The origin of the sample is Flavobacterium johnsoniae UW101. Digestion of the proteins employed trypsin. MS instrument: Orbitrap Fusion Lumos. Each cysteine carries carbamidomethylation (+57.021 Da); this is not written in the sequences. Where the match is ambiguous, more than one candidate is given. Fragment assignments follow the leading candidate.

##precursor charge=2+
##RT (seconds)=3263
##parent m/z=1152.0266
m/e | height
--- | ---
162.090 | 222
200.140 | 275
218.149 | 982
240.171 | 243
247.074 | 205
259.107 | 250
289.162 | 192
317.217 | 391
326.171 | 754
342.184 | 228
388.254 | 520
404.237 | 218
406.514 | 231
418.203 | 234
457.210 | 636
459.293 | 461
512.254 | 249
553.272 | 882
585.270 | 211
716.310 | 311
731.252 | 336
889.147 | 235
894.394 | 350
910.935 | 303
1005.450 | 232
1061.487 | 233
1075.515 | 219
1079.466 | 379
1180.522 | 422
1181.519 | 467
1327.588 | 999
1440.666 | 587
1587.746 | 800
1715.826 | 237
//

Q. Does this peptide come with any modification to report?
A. Modifications to report: none.

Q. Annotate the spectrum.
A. internal-DM (247.074); y2 (289.162); internal-PLD (326.171); b3 (342.184); b4 (457.210); y4 (553.272); internal-PLDMQ (585.270); b6 (716.310); y7 (894.394); y9 (1079.466); y10 (1180.522); y10 iso1 (1181.519); y11 (1327.588); y12 (1440.666); y13 (1587.746)

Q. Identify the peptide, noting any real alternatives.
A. MPLDMQFIFTANPEDYTNR
Match confidence: very high

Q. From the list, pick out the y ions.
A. y2, y4, y7, y9, y10, y11, y12 and y13.